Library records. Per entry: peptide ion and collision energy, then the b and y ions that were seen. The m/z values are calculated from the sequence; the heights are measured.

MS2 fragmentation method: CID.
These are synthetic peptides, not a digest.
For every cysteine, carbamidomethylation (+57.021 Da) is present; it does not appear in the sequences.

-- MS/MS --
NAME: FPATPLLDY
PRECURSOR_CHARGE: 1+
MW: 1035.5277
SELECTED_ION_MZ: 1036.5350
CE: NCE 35
idx	mass/charge	RelativeIntensity	Annotation
1	297.108	1	y2
2	316.166	1	b3
3	410.192	5	y3
4	417.213	9	b4
5	514.266	2	b5
6	523.276	1	y4
7	620.329	100	y5
8	627.350	12	b6
9	721.377	21	y6
10	740.434	29	b7
11	792.414	1	y7
12	855.461	55	b8
13	889.467	8	y8

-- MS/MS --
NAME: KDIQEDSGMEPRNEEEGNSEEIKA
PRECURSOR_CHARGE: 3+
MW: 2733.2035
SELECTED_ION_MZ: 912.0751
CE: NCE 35
idx	mass/charge	RelativeIntensity	Annotation
1	295.163	1	y5++
2	331.234	5	y3
3	357.213	3	b3
4	365.174	1	b6++
5	424.211	1	y8++
6	437.201	1	b8++
7	460.277	2	y4
8	485.272	1	b4
9	553.254	1	y10++
10	567.243	1	b10++
11	589.319	1	y5
12	614.314	3	b5
13	676.351	3	y6
14	693.820	4	b12++
15	729.341	20	b6
16	750.841	3	b13++
17	752.847	3	y13++
18	790.394	4	y7
19	801.374	85	y14++
20	815.362	8	b14++
21	816.373	4	b7
22	847.416	6	y8
23	865.895	5	y15++
24	873.395	3	b8
25	879.884	12	b15++
26	931.415	3	y16++
27	944.405	14	b16++
28	959.926	4	y17++
29	972.916	5	b17++
30	976.458	5	y9
31	1003.442	49	y18++
32	1004.435	21	b9
33	1029.937	15	b18++
34	1060.955	19	y19++
35	1073.453	12	b19++
36	1105.501	5	y10
37	1125.477	22	y20++
38	1133.478	34	b10
39	1137.974	21	b20++
40	1189.506	14	y21++
41	1202.496	94	b21++
42	1230.531	1	b11
43	1234.543	1	y11
44	1246.048	30	y22++
45	1259.038	100	b22++
46	1303.562	44	y23++
47	1348.586	2	y12
48	1386.632	2	b12
49	1500.675	1	b13
50	1504.687	1	y13
51	1601.740	2	y14
52	1629.717	1	b14
53	1730.783	1	y15
54	1758.760	1	b15
55	1861.823	1	y16
56	1887.802	1	b16
57	1918.845	1	y17
58	1944.824	1	b17

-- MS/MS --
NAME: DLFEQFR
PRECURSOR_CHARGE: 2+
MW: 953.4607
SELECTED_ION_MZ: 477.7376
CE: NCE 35
idx	mass/charge	RelativeIntensity	Annotation
1	175.119	3	y1
2	229.118	31	b2
3	290.148	1	y4++
4	322.187	12	y2
5	363.682	36	y5++
6	376.187	17	b3
7	420.224	2	y6++
8	450.246	16	y3
9	505.229	8	b4
10	579.289	40	y4
11	633.288	5	b5
12	726.357	100	y5
13	780.356	4	b6

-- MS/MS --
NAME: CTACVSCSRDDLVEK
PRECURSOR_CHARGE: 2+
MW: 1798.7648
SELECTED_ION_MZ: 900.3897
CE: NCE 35
idx	mass/charge	RelativeIntensity	Annotation
1	262.086	2	b2
2	276.155	13	y2
3	333.123	7	b3
4	375.224	12	y3
5	488.308	48	y4
6	493.153	8	b4
7	541.712	2	b9++
8	561.266	1	y9++
9	592.222	4	b5
10	599.226	2	b10++
11	603.335	42	y5
12	604.782	3	y10++
13	656.739	10	b11++
14	679.254	3	b6
15	713.281	9	b12++
16	718.362	7	y6
17	734.332	11	y12++
18	762.816	7	b13++
19	769.851	29	y13++
20	820.374	8	y14++
21	827.337	14	b14++
22	839.284	2	b7
23	874.463	11	y7
24	926.316	2	b8
25	961.495	16	y8
26	1082.418	11	b9
27	1121.526	13	y9
28	1197.445	62	b10
29	1208.558	62	y10
30	1307.626	23	y11
31	1312.471	100	b11
32	1425.556	32	b12
33	1467.657	9	y12
34	1524.624	95	b13
35	1538.694	7	y13
36	1653.667	37	b14

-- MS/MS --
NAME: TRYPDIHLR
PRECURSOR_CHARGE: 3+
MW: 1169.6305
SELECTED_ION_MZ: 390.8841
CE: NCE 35
idx	mass/charge	RelativeIntensity	Annotation
1	175.119	2	y1
2	211.113	1	b3++
3	213.135	27	y3++
4	258.156	1	b2
5	259.640	1	b4++
6	269.677	100	y4++
7	288.203	19	y2
8	317.153	2	b5++
9	327.190	1	y5++
10	373.695	1	b6++
11	375.716	1	y6++
12	421.219	2	b3
13	425.262	17	y3
14	442.225	4	b7++
15	457.248	1	y7++
16	498.767	1	b8++
17	518.272	1	b4
18	535.299	1	y8++
19	538.346	1	y4
20	633.299	54	b5
21	653.373	1	y5
22	746.383	3	b6
23	750.426	1	y6
24	883.442	1	b7